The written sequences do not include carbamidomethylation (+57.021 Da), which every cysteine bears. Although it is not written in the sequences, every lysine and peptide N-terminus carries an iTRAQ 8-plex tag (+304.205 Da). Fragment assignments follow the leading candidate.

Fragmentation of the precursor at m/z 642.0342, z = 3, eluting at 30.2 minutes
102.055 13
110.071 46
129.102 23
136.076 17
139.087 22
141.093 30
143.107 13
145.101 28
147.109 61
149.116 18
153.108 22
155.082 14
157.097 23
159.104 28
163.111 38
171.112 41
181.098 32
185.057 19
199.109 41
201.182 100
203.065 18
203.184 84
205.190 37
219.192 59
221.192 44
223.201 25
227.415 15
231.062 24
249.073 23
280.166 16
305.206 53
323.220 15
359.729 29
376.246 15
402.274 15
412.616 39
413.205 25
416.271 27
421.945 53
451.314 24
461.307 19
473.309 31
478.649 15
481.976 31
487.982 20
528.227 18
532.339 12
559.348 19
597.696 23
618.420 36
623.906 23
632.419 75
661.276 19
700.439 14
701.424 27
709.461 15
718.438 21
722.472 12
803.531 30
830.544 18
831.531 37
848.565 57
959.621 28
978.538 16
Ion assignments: {"249.073": "y2", "661.276": "y6", "461.307": "b1", "718.438": "b4", "359.729": "b4++", "831.531": "b5", "416.271": "b5++", "632.419": "b6++", "231.062": "y2-H2O", "700.439": "b4-H2O", "701.424": "b4-NH3", "623.906": "b6-NH3++", "722.472": "b8-H2O++"}
Possible peptides:
  RGVTIKPTVDDD (90%)
Chemical formula: C69[13C]14H142N22[15N]2O27
Theoretical neutral mass: 1923.0887 Da
Explained intensity: 19%
Bond coverage: 5 of 11
Protein match: Eukaryotic translation initiation factor 2 subunit 3 (EIF2S3B, A0A452DQ55)
Position in protein: 461-472
Species: Capra hircus

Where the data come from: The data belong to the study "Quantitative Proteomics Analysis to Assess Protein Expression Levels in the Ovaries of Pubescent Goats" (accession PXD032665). Species: Capra hircus. Experimental condition: strain: Anhui white goat; material: ovary; itraq mix: prepubertal and pubertal ovaries. Digestion of the proteins employed trypsin. The peptides were measured on Q Exactive HF.